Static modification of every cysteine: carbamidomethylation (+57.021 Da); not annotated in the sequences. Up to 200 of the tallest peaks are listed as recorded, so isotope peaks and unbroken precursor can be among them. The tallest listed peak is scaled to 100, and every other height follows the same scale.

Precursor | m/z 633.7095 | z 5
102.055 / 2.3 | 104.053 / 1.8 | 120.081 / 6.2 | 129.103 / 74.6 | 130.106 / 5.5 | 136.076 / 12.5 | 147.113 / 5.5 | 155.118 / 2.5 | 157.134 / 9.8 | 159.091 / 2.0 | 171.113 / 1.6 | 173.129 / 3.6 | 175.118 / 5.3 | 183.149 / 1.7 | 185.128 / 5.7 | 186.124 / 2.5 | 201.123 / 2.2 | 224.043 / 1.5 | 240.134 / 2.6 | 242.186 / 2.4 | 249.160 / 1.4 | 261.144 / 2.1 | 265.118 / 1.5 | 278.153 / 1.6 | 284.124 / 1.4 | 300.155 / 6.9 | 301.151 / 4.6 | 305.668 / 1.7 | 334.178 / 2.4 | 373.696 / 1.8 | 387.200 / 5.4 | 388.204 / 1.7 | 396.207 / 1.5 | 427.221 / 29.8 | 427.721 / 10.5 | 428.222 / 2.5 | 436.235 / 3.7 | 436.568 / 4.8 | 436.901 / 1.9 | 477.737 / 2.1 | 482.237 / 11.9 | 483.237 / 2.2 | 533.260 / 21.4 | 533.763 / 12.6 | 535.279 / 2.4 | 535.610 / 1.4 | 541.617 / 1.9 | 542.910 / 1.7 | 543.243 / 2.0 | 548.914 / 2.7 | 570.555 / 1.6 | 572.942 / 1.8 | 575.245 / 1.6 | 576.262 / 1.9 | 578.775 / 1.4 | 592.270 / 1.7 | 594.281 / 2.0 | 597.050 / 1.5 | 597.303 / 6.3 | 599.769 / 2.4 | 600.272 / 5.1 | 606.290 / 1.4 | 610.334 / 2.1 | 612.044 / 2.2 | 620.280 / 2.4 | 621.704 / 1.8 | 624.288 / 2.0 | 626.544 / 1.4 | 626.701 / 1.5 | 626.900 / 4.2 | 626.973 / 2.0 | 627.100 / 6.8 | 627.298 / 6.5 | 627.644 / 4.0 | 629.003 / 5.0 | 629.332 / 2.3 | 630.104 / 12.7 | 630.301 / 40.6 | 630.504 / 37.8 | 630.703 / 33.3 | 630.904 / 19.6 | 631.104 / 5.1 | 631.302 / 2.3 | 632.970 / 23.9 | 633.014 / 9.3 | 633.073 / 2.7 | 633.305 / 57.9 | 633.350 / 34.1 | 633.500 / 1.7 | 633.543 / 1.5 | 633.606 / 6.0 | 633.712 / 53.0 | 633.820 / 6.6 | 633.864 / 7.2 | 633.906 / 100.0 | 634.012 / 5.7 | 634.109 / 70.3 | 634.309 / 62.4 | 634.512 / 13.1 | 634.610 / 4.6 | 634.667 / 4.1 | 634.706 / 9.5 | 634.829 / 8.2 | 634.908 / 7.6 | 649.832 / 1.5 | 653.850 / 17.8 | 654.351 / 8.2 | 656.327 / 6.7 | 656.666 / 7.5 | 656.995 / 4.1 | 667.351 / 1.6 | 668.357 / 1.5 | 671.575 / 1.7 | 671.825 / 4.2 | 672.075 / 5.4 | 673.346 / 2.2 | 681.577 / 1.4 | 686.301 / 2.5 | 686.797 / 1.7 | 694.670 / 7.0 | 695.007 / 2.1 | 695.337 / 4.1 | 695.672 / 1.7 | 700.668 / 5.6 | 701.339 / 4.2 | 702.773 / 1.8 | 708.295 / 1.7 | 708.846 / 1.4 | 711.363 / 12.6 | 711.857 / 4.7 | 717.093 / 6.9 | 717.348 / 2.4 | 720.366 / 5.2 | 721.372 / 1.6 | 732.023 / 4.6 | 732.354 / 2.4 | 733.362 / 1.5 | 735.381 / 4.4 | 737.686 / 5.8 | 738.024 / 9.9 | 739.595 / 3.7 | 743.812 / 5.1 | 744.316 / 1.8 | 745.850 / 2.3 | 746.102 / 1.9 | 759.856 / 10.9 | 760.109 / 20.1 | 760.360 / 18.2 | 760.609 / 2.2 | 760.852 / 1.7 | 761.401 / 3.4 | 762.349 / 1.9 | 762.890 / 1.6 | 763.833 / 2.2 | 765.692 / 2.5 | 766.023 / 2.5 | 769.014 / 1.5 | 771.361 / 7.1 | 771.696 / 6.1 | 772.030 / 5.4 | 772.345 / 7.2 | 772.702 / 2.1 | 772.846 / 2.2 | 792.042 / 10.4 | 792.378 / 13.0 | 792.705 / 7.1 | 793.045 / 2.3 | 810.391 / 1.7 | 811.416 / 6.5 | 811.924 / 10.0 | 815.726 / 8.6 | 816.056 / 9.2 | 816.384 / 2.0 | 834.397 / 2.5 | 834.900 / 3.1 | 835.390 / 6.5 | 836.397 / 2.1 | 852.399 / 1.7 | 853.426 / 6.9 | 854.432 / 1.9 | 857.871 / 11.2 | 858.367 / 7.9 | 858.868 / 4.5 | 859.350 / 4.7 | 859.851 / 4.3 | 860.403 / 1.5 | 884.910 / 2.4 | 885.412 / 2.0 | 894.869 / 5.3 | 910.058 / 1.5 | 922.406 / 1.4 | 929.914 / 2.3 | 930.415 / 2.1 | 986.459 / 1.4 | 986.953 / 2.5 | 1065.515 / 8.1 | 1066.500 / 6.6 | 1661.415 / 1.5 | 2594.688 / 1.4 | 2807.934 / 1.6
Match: KGDYQKAYEDGCKTVDLKPDWGKGYSR (99%)
Modifications: only the fixed ones; Precursor mass error: +2.5 ppm; Share of listed intensity explained: 37%; Bonds covered: 20 of 26; Protein match: Stress-induced-phosphoprotein 1 (STIP1, P31948); Taxon: Homo sapiens; Observed mass: 3163.511 Da
Fragment annotation: 102.055 (imm E), 136.076 (imm Y), 159.091 (imm W), 173.129 (TV-CO internal), 175.118 (y(1)), 186.124 (b(2)), 201.123 (TV internal), 242.186 (LK internal), 284.124 (b(3)-NH3), 301.151 (b(3)), 305.668 (y(5)++), 334.178 (y(6)++), 387.200 (b(7)-H2O++), 396.207 (b(7)++), 427.221 (y(7)++), 427.721 (y(7)++ iso1), 428.222 (y(7)++ iso2), 436.235 (y(11)+++), 436.568 (y(11)+++ iso1), 436.901 (y(11)+++ iso2), 477.737 (b(8)++), 482.237 (y(4)), 483.237 (y(4) iso1), 533.260 (y(9)++), 533.763 (y(9)++ iso1), 548.914 (b(14)+++), 575.245 (b(5)-NH3), 592.270 (b(5)), 597.303 (y(10)++), 599.769 (b(10)++), 610.334 (y(5)), 620.280 (b(16)+++), 630.104 (precursor-H2O^5), 630.301 (precursor-NH3^5), 630.504 (precursor-NH3^5 iso1), 630.703 (precursor-NH3^5 iso2), 630.904 (precursor-NH3^5 iso3), 653.850 (y(11)++), 654.351 (y(11)++ iso1), 656.327 (y(17)+++), 656.666 (y(17)+++ iso1), 656.995 (y(17)+++ iso2), 667.351 (y(6)), 694.670 (y(18)+++), 695.007 (y(18)+++ iso1), 695.337 (y(18)+++ iso2), 695.672 (y(18)+++ iso3), 700.668 (b(18)+++), 708.295 (b(12)++), 711.363 (y(12)++), 720.366 (b(6)), 721.372 (b(6) iso1), 737.686 (y(19)+++), 738.024 (y(19)+++ iso1), 763.833 (b(13)-NH3++), 771.361 (b(20)+++), 771.696 (b(20)+++ iso1), 772.030 (b(20)+++ iso2), 772.345 (b(13)++), 772.846 (b(13)++ iso1), 792.042 (y(20)+++), 792.378 (y(20)+++ iso1), 811.416 (y(14)++), 811.924 (y(14)++ iso1), 815.726 (y(21)+++), 816.056 (y(21)+++ iso1), 816.384 (y(21)+++ iso2), 852.399 (b(22)+++), 853.426 (y(7)), 854.432 (y(7) iso1), 929.914 (b(16)++), 930.415 (b(16)++ iso1), 986.459 (b(17)++), 986.953 (b(17)++ iso1), 1065.515 (y(9)), 1066.500 (b(9)-NH3)

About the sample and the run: The sample comes from Homo sapiens. The protease here was trypsin. Frag. method: HCD.